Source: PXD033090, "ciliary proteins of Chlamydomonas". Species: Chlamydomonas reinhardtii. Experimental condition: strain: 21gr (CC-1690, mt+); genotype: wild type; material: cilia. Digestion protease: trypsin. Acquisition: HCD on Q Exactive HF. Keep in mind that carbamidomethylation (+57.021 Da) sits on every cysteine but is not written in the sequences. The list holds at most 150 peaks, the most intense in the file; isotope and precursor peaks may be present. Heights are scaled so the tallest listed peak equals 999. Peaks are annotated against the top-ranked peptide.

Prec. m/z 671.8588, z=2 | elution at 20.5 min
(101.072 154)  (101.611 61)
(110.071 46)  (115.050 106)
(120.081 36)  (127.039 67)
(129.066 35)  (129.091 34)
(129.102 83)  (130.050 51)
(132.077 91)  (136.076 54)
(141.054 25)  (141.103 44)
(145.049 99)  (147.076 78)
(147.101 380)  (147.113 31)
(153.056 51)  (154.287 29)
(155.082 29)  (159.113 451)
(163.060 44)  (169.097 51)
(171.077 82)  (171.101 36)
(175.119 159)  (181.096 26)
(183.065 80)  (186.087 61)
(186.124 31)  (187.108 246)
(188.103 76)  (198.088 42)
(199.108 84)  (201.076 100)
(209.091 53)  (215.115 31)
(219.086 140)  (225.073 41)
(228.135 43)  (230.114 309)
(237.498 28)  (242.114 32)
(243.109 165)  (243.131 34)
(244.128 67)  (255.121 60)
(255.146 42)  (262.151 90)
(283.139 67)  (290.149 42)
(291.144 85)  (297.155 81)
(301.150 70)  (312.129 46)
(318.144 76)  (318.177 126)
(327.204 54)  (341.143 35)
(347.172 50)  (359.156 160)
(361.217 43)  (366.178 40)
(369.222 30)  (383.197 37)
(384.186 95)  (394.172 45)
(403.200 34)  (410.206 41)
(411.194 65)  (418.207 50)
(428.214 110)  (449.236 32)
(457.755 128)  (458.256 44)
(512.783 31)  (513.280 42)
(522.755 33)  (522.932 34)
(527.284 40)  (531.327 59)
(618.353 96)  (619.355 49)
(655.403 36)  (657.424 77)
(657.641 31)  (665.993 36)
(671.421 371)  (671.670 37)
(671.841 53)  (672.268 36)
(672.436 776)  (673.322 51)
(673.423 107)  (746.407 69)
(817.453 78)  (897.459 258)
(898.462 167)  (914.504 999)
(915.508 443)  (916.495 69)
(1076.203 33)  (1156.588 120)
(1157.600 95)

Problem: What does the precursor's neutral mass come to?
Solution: M = (m/z − 1.00728) × 2 = 1341.703 Da.

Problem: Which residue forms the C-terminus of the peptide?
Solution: That is arginine (R).

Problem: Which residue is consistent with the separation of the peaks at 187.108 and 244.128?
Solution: The peaks are 57.020 apart, matching glycine (G) with residue mass 57.021.

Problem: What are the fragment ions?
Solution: 175.119 = y(1); 262.151 = y(2); 361.217 = y(3); 531.327 = y(5); 618.353 = y(6); 746.407 = y(7); 817.453 = y(8); 914.504 = y(9); 457.755 = y(9)++; 1156.588 = y(12); 187.108 = b(2); 244.128 = b(3); 301.150 = b(4); 449.236 = y(9)-NH3++; 512.783 = y(10)-H2O++; 513.280 = y(10)-NH3++; 169.097 = b(2)-H2O; 283.139 = b(4)-H2O; 411.194 = b(5)-H2O; 159.113 = a(2); 243.109 = internal GGQ; 297.155 = internal QPA; 384.186 = internal PAQS; 101.072 = Q immonium; 458.256 = y(9)++ isotope; 619.355 = y(6) isotope; 915.508 = y(9) isotope; 1157.600 = y(12) isotope

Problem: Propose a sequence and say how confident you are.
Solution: SVGGQPAQSGLVSR
Certainty: near certain

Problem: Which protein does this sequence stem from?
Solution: Uncharacterized protein (CHLRE_03g143827v5, A0A2K3DV21), residues 1415 to 1428.

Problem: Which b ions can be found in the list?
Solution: b2, b3 and b4.

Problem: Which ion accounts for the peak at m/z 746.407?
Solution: It is y(7) at m/z 746.407: the last 7 residues (QSGLVSR), charge 1+.